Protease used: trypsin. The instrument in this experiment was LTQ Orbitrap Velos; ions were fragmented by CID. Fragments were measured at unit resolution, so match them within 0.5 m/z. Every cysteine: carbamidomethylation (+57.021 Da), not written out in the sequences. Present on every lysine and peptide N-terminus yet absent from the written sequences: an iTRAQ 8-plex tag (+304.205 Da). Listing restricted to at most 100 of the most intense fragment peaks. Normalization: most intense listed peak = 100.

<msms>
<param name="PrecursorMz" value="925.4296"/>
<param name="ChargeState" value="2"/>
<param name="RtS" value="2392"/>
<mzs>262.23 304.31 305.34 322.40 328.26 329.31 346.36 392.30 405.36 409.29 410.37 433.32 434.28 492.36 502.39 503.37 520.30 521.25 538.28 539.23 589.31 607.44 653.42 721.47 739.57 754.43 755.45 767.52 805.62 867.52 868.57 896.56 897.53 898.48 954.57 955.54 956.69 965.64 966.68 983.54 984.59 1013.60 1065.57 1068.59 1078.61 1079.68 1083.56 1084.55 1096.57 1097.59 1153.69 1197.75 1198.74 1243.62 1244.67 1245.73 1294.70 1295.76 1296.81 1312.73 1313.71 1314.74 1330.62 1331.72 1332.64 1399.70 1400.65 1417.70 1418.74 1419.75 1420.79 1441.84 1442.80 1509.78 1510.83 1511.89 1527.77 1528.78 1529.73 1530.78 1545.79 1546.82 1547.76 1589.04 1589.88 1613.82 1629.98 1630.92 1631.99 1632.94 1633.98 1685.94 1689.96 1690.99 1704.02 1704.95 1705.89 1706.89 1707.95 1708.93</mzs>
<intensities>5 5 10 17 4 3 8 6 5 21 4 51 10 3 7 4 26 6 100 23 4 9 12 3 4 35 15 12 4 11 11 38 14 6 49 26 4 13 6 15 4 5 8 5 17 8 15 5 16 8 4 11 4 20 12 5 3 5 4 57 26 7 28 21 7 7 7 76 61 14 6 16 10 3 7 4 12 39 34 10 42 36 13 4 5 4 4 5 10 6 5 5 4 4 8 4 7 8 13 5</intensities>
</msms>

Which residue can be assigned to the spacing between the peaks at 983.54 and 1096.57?
The peaks are 113.03 apart, matching leucine or isoleucine (L/I) with residue mass 113.08.

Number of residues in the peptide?
The peptide is 13 residues long.

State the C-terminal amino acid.
Arginine, symbol R.

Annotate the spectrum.
262.23 → y2
392.30 → y3-17
405.36 → a1
409.29 → y3
410.37 → y3 M+1
433.32 → b1
434.28 → b1 M+1
492.36 → a2
502.39 → b2-18
520.30 → b2 or y4-18
538.28 → y4
539.23 → y4 M+1
589.31 → b3-18
607.44 → b3
653.42 → y5
739.57 → a4
754.43 → y6
755.45 → y6 M+1
767.52 → b4
867.52 → y7
896.56 → b5
897.53 → b5 M+1
954.57 → y8
955.54 → y8 M+1
983.54 → b6
984.59 → b6 M+1
1065.57 → y9-18
1068.59 → a7
1078.61 → b7-18
1079.68 → b7-18 M+1
1083.56 → y9
1084.55 → y9 M+1
1096.57 → b7
1097.59 → b7 M+1
1197.75 → b8
1198.74 → b8 M+1
1243.62 → y10
1244.67 → y10 M+1
1294.70 → b9-18
1295.76 → b9-17
1296.81 → b9-17 M+1
1312.73 → b9
1313.71 → b9 M+1
1330.62 → y11
1331.72 → y11 M+1
1399.70 → y12-18
1417.70 → y12
1418.74 → y12 M+1
1441.84 → b10
1442.80 → b10 M+1

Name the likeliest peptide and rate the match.
* QSSCESITDEFSR: high

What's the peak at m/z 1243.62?
The peak at m/z 1243.62 belongs to y10, i.e. the last 10 residues (CESITDEFSR), charge 1+.

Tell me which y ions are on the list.
y2, y3, y4, y5, y6, y7, y8, y9, y10, y11 and y12.

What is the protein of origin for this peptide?
A-kinase anchor protein SPHKAP (Sphkap, P0C6C0, Rattus norvegicus), residues 1100 to 1112.

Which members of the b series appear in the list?
b1, b3, b4, b5, b6, b7, b8, b9 and b10.